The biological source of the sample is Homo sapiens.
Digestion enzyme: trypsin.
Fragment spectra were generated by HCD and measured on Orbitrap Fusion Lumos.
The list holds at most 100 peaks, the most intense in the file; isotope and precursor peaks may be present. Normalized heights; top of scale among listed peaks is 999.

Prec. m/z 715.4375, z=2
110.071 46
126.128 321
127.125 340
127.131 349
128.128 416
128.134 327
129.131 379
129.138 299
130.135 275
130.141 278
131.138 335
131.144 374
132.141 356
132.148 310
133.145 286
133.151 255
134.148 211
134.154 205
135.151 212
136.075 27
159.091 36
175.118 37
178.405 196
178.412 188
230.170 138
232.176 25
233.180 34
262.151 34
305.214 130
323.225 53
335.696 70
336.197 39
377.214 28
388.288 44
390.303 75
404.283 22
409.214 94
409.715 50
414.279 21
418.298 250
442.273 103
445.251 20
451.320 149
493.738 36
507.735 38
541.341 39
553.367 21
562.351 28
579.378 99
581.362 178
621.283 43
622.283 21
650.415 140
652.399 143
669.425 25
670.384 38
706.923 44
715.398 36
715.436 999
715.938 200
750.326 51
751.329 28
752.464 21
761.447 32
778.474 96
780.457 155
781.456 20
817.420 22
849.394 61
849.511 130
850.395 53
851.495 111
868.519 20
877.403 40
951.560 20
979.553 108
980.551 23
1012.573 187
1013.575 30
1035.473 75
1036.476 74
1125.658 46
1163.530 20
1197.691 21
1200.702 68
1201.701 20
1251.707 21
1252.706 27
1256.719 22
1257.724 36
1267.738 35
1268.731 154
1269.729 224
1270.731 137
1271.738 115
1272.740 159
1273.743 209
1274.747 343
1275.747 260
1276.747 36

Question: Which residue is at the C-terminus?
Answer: K, lysine.

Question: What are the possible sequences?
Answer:
  (tmtpro)-LYAQAQK(tmtpro), very high

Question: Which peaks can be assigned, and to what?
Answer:
126.128 → reporter ion
127.125 → reporter ion
127.131 → reporter ion
128.128 → reporter ion
128.134 → reporter ion
129.131 → reporter ion
129.138 → reporter ion
130.135 → reporter ion
130.141 → reporter ion
131.138 → reporter ion
131.144 → reporter ion
132.141 → reporter ion
132.148 → reporter ion
133.145 → reporter ion
133.151 → reporter ion
134.148 → reporter ion
134.154 → reporter ion
135.151 → reporter ion
136.075 → imm(Y)
305.214 → cleaved tag
390.303 → a1+
418.298 → b1+
451.320 → y1+
553.367 → a2+
562.351 → y2-NH3+
579.378 → y2+
581.362 → b2+
650.415 → y3+
652.399 → b3+
706.923 → parent-NH3++
715.436 → parent++
715.938 → parent++ 13C
752.464 → a4+
761.447 → y4-NH3+
778.474 → y4+
780.457 → b4+
781.456 → b4+ 13C
849.511 → y5+
851.495 → b5+
951.560 → a6+
979.553 → b6+
980.551 → b6+ 13C
1012.573 → y6+
1013.575 → y6+ 13C

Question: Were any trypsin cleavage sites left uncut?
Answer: No site was missed.

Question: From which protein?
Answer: Tight junction protein ZO-3 (TJP3, O95049), residues 724 to 730.

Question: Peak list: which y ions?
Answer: y1, y2, y3, y4, y5 and y6.